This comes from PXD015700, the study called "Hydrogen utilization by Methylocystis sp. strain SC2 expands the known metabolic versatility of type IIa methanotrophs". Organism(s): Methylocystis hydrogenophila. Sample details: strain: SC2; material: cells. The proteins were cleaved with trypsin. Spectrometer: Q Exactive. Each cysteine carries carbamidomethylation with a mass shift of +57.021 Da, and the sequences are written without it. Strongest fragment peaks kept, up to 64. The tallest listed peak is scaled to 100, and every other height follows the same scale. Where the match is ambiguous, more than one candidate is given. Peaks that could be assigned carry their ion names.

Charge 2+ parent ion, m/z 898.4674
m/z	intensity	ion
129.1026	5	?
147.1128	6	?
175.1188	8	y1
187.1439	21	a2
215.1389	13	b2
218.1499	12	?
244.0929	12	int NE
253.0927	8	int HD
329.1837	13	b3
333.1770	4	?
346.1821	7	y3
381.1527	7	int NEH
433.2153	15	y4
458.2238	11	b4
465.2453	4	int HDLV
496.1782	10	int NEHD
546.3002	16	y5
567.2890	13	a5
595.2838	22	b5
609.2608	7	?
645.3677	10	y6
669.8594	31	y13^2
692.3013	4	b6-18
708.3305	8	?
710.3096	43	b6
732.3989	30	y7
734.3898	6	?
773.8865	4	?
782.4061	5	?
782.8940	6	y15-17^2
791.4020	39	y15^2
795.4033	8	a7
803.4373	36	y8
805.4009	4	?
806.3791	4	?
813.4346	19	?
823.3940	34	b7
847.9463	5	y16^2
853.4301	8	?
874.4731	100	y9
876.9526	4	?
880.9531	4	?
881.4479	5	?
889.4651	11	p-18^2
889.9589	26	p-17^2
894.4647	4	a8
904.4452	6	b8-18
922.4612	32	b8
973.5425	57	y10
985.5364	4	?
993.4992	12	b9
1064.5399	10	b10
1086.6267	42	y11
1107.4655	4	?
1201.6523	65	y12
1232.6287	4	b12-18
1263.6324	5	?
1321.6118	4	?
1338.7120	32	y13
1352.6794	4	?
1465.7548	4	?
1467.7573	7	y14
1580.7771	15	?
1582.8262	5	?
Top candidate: TINEHDLVAASVLSGNR
Est. probability: 99%
Modified residues: none; Chemical formula: C75H126N24O27; Error: -1.2 ppm; Matched intensity: 85%; Bond coverage: 15 of 16; Protein: Aconitate hydratase (acnA, A0ABX6EJ83); Location: 523-539; Residues whose order the peaks leave open: G15-N16